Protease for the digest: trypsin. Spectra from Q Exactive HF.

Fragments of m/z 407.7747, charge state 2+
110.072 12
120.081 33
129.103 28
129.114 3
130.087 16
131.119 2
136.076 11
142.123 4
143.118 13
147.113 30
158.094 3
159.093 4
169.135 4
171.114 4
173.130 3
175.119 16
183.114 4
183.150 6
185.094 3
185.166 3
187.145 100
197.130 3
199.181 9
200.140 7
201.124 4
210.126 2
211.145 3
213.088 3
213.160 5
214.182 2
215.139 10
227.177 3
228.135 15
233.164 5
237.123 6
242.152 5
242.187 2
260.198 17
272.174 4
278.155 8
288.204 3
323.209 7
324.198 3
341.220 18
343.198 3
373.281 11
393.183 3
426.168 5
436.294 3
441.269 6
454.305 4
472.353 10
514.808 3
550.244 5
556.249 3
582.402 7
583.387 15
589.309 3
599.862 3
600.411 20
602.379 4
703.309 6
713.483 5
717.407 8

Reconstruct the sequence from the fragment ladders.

In neutral form, the 2+ precursor at m/z 407.7747 has a mass of 813.535 Da.

y series | from C-terminus | start H2O + H+ (19.018):
y1 147.113: +128.095 = K
y2 260.198: +113.085 = L/I
y3 373.281: +113.083 = L/I
y4 472.353: +99.072 = V
y5 600.411: +128.058 = Q
Gap between the last y ion and the whole peptide (MH+): 214.13 = perhaps L/I + T (order unknown)

b series, reading in from the N-terminus, initial value a proton (1.007):
b2 215.139: +214.132 = perhaps L/I + T (order unknown)
b3 343.198: +128.059 = Q

Putting the steps together: <214.132>QVLLK. This is not a full sequence. L stands for leucine or isoleucine, which have the same mass.

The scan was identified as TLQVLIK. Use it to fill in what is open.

214.132 = TL (calculated 214.132)
The peptide's calculated mass is 813.532 Da.

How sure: 98%
Annotated peaks: 129.103: y1-H2O | 130.087: y1-NH3 | 147.113: y1 | 185.166: internal VL-CO | 187.145: a2 | 197.130: b2-H2O | 199.181: internal LI-CO | 200.140: internal QV-CO | 213.160: internal VL | 215.139: b2 | 227.177: internal LI | 228.135: internal QV | 242.152: internal LQ | 242.187: y2-H2O | 260.198: y2 | 341.220: internal LQV | 343.198: b3 | 373.281: y3 | 454.305: internal LQVL | 472.353: y4 | 583.387: y5-NH3 | 600.411: y5